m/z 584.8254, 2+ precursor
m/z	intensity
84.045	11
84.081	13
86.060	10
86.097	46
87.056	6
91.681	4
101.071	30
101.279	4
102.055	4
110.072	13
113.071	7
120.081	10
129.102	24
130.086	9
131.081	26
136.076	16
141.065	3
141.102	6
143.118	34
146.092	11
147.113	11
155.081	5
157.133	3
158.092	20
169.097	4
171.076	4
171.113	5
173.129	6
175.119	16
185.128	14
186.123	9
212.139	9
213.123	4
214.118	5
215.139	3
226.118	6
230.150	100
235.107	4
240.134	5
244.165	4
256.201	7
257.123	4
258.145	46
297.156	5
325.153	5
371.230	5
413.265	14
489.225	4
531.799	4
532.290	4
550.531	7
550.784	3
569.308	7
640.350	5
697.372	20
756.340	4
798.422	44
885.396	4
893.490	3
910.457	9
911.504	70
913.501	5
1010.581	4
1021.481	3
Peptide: [Carbamidomethyl]-TVLTGASGHLR, medium
Observed mass: 1167.636 Da
Peak labels:
84.045	11	?
84.081	13	?
86.060	10	?
86.097	46	imm(L/I)
87.056	6	?
91.681	4	?
101.071	30	?
101.279	4	?
102.055	4	?
110.072	13	imm(H)
113.071	7	?
120.081	10	?
129.102	24	?
130.086	9	?
131.081	26	a1
136.076	16	?
141.065	3	?
141.102	6	?
143.118	34	?
146.092	11	?
147.113	11	?
155.081	5	?
157.133	3	?
158.092	20	y1-NH3
169.097	4	?
171.076	4	?
171.113	5	?
173.129	6	?
175.119	16	y1
185.128	14	?
186.123	9	?
212.139	9	?
213.123	4	?
214.118	5	?
215.139	3	internal-LT
226.118	6	?
230.150	100	a2
235.107	4	?
240.134	5	b2-H2O
244.165	4	?
256.201	7	?
257.123	4	?
258.145	46	b2
297.156	5	?
325.153	5	?
371.230	5	b3
413.265	14	?
489.225	4	?
531.799	4	?
532.290	4	?
550.531	7	?
550.784	3	?
569.308	7	y5
640.350	5	y6
697.372	20	y7
756.340	4	?
798.422	44	y8
885.396	4	?
893.490	3	y9-H2O
910.457	9	?
911.504	70	y9
913.501	5	?
1010.581	4	y10
1021.481	3	?

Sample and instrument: Enzyme used for proteolysis: trypsin. Precursors were fragmented using HCD.